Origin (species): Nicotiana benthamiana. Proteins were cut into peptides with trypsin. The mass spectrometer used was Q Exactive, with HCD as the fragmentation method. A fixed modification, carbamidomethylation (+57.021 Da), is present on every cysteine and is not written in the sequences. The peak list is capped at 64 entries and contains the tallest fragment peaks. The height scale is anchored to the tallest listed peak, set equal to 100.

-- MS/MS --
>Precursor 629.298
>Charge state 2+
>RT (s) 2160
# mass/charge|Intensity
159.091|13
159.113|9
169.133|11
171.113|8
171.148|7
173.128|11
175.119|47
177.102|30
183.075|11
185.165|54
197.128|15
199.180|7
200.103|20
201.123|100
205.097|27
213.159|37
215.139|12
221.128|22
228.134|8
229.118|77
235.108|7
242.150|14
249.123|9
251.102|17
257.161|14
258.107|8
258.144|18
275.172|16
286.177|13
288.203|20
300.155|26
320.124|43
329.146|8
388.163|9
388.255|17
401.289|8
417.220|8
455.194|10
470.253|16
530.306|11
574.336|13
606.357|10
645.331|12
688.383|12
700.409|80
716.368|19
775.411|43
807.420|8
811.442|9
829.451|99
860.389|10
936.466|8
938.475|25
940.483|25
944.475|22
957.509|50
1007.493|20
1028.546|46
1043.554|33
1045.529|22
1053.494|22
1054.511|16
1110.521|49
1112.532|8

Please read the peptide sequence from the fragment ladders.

The neutral mass calculated from the precursor m/z 629.298 and charge 2+ is 1256.581 Da.

y ions read from the C-terminal end; the starting point is water plus a proton (19.018):
y2 275.172: +256.154 = maybe K + Q; order not shown
y3 388.255: +113.083 = L/I
y4 574.336: +186.081 = W
y5 688.383: +114.047 = N
y6 775.411: +87.028 = S
y7 938.475: +163.064 = Y
y8 1053.494: +115.019 = D
y9 1110.521: +57.027 = G
From: last y ion; to: whole peptide (MH+); difference: 147.07 = F

For the b series, read from the N-terminus and start from a proton (1.007):
b2 205.097: +204.090 = maybe F + G; order not shown
b3 320.124: +115.027 = D

Together the steps give FGDYSNWL<gap 256.154>, with each open stretch written as its mass. L stands for leucine or isoleucine, which have the same mass.

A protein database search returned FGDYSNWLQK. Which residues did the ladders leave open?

The gap of 256.154 is QK, calculated 256.154.
Whole peptide: calculated 1256.583 Da, measured 1256.581.

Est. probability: 99%
Peak labels:
m/z 275.172: y2
m/z 388.255: y3
m/z 574.336: y4
m/z 688.383: y5
m/z 775.411: y6
m/z 938.475: y7
m/z 1053.494: y8
m/z 1110.521: y9
m/z 205.097: b2
m/z 320.124: b3
m/z 257.161: y2-H2O
m/z 258.144: y2-NH3
m/z 177.102: a2
m/z 388.163: internal-SNW
m/z 159.091: immonium W